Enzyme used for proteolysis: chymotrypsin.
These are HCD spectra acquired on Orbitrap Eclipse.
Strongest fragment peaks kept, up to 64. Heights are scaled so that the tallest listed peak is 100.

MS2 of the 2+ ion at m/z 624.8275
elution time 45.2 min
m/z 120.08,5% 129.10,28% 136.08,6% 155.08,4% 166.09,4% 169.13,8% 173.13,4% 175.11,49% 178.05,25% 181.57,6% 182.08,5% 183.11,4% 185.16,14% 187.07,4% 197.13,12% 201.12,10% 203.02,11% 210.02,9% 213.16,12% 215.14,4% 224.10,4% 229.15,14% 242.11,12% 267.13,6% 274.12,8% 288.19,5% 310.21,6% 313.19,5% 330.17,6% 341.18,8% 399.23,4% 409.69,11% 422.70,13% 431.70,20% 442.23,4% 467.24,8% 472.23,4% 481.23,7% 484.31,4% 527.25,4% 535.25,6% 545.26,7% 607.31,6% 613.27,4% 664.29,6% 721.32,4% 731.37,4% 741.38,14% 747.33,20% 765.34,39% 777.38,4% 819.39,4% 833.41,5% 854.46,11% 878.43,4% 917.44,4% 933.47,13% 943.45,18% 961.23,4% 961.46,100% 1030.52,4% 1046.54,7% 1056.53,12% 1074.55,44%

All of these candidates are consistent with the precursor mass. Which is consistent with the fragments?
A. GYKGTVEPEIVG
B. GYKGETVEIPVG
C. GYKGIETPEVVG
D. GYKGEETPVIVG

The answer is D. Count of matched b and y ions: 5 for A, 3 for B, 2 for C and 10 for D.

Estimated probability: 99%
Fragment annotation: {"y2": 175.11, "y3": 288.19, "y5": 484.31, "b5": 535.25, "b6": 664.29, "b7": 765.34, "b8^2": 431.70, "b9": 961.46, "b9^2": 481.23, "b10": 1074.55, "b7-18": 747.33, "b8-18^2": 422.70, "b9-18": 943.45, "b9-18^2": 472.23, "b10-18": 1056.53, "a9": 933.47, "int PV-28": 169.13, "int VI-28": 185.16, "int GE": 187.07, "int PV": 197.13, "int VI": 213.16, "int PVI": 310.21, "Imm-Y": 136.08}